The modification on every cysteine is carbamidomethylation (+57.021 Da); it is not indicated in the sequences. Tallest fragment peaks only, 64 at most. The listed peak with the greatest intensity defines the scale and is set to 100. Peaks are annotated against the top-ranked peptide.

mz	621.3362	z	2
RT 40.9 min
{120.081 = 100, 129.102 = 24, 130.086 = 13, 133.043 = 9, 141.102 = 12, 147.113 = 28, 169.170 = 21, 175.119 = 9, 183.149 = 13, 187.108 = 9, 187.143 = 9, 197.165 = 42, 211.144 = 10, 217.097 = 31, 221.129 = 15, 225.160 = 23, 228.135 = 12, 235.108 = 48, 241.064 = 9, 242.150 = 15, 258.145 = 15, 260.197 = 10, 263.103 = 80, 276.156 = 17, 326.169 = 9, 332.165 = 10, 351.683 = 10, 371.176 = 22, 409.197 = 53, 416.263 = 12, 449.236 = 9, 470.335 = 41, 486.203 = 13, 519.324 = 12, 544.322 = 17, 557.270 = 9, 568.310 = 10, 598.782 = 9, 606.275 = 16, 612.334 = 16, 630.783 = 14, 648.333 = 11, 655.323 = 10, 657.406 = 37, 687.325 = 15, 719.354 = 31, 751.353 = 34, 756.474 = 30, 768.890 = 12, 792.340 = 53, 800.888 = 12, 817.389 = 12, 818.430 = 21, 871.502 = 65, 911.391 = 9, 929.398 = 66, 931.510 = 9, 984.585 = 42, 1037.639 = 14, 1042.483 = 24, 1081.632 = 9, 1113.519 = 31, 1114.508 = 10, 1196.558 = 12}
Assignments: 175.119 (y1); 416.263 (y3); 544.322 (y4); 657.406 (y5); 756.474 (y6); 871.502 (y7); 984.585 (y8); 1081.632 (y9); 371.176 (b3); 486.203 (b4); 133.043 (a1); 612.334 (prec-H2O^2+)
Suggested sequence: CPLDVLQLQR [99%]
Mods: only the fixed ones
Theoretical neutral mass: 1240.6598 Da
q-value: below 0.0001
Order not fixed by the main ion series: L8-Q9

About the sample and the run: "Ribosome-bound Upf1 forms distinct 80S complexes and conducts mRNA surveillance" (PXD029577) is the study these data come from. Organism(s): Saccharomyces cerevisiae. Sample conditions: method: Orbitrap Fusion Lumos, C-terminal FLAG tag dataset. Enzyme: trypsin.